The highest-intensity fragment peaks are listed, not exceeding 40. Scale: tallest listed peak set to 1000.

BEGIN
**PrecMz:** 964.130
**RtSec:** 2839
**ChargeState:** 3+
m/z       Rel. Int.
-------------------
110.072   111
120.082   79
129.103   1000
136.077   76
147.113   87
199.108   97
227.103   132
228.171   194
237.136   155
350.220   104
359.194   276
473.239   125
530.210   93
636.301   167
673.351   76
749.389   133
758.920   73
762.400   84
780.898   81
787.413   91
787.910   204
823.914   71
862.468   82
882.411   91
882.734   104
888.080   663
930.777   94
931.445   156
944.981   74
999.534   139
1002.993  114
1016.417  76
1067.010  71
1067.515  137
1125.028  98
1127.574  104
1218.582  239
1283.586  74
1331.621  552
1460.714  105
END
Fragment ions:
110.072 Imm-H
120.082 Imm-F
129.103 y1-H2O
136.077 Imm-Y
147.113 y1
199.108 internal PE-CO
227.103 internal PE
228.171 b2
359.194 y3
473.239 y4
530.210 internal PESTD
636.301 y5
673.351 y11^2+
749.389 y6
823.914 y14^2+
862.468 y7
888.080 y23^3+
930.777 y24^3+
944.981 y16^2+
999.534 y8
1067.010 y18^2+
1067.515 y18^2+ iso1
1127.574 y9
1218.582 y21^2+
1331.621 y23^2+
1460.714 y12
Leading candidate: VKPESTDEDLESVDAFQHLIYNPDK with an M+1 precursor
Conf.: fairly confident, 90%
Modified residues: none
Intensity explained: 77%
Protein match: Zinc finger protein 644 (ZNF644, Q9H582)
Position in protein: 345-369
Species: Homo sapiens
Measured neutral mass: 2889.368 Da (M+1 peak)
Order not shown by the fragments: P3-E4, S5-D7, E8-D9, L10-E11, S12-V13, A15-F16, P23-D24

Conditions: Source organism: Homo sapiens. Protein cleavage by trypsin. Dissociation method: HCD.